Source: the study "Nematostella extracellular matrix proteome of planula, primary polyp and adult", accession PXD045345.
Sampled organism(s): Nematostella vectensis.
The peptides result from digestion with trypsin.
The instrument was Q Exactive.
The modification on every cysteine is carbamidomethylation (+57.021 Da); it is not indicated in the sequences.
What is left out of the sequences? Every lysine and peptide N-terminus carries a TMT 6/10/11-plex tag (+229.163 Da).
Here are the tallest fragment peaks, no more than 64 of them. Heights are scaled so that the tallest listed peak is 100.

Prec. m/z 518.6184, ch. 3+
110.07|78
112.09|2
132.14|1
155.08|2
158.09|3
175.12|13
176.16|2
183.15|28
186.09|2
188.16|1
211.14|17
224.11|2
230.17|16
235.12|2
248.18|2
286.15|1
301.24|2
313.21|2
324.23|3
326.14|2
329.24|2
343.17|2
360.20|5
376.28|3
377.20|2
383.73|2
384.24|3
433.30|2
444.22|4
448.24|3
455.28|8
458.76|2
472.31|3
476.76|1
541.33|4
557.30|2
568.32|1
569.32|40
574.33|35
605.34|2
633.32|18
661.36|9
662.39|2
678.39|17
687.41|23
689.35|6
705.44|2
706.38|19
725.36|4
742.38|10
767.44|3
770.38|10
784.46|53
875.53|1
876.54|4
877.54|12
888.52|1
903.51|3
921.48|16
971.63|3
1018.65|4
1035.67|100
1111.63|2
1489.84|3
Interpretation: M[Oxidation]AANHPLLTGQR - confident
Modifications: oxidation on M1
Mass error: -0.8 ppm
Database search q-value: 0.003
Observed mass: 1552.833 Da
Residues the ladder does not order: A3-N4, L8-T9, G10-Q11
Assigned peaks: 110.07: Imm-H; 112.09: Imm-R-NH3; 158.09: y1-NH3; 175.12: y1; 183.15: internal PL-CO; 186.09: internal AN; 211.14: internal PL; 230.17: whole tag; 235.12: internal HP; 286.15: y2-NH3; 324.23: internal PLL; 343.17: y3-NH3; 360.20: y3; 377.20: b1; 383.73: y7-H2O++; 384.24: b2-CH4SO; 444.22: y4-NH3; 448.24: b2; 455.28: b3-CH4SO; 557.30: y5-NH3; 569.32: b4-CH4SO; 574.33: y5; 633.32: b4; 687.41: y6; 706.38: b5-CH4SO; 742.38: a5; 767.44: y7-NH3; 770.38: b5; 784.46: y7; 903.51: y8-H2O